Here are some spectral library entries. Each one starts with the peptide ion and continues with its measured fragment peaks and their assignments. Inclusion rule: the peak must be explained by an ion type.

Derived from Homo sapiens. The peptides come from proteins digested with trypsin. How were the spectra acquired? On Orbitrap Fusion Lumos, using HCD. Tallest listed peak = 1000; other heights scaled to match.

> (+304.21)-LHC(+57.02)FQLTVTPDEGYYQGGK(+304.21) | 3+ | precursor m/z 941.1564
136.076 128 = imm. Y;
213.087 88 = int. PD;
292.129 44 = int. YQ;
302.098 54 = int. DEG;
305.214 59 = tag ion;
314.134 43 = int. TPD;
342.130 57 = int. PDE;
358.198 203 = b3^2;
390.304 39 = a1;
399.151 142 = int. PDEG;
418.299 111 = b1;
431.732 176 = b4^2;
451.321 181 = y1;
495.761 904 = b5^2;
508.341 137 = y2;
527.362 47 = a2;
552.303 311 = b6^2;
555.357 231 = b2;
562.214 54 = int. PDEGY;
565.363 900 = y3;
593.821 1000 = b7-H2O^2;
602.827 131 = b7^2;
643.356 120 = b8-H2O^2;
643.857 122 = b8-H2O^2+i;
675.409 30 = y4-H2O;
676.395 197 = y4-NH3;
687.393 51 = a3;
693.421 396 = y4;
693.879 115 = b9-H2O^2;
702.884 51 = b9^2;
709.350 86 = y10^2;
715.387 167 = b3;
834.463 47 = a4;
856.484 460 = y5;
862.455 143 = b4;
990.512 238 = b5;
1019.547 69 = y6;
1075.603 55 = a6;
1076.569 132 = y7;
1103.595 209 = b6;
1186.633 144 = b7-H2O;
1204.644 91 = b7;
1275.713 35 = a8;
1285.704 119 = b8-H2O;
1303.712 114 = b8;
1320.633 53 = y9;
1386.750 95 = b9-H2O;
1387.751 121 = b9-H2O+i;
1399.670 30 = y10-H2O;
1400.676 37 = y10-NH3;
1404.760 140 = b9;
1417.688 377 = y10;
1518.734 86 = y11;
1519.739 88 = y11+i
Match confidence: 99%

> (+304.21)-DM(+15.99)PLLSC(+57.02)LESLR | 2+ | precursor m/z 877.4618
175.119 37 = y1;
305.214 11 = tag ion;
375.235 38 = y3;
392.246 49 = a1;
420.241 116 = b1;
503.278 27 = b2-CH4SO;
567.277 22 = b2;
713.415 23 = b4-CH4SO;
777.407 11 = b4;
826.500 18 = b5-CH4SO;
845.461 1000 = precursor-CH4SO^2;
864.424 30 = y7;
890.497 15 = b5;
1187.644 92 = y10;
1270.682 174 = y11-CH4SO;
1315.689 17 = b9-CH4SO;
1334.680 33 = y11
Match confidence: 99%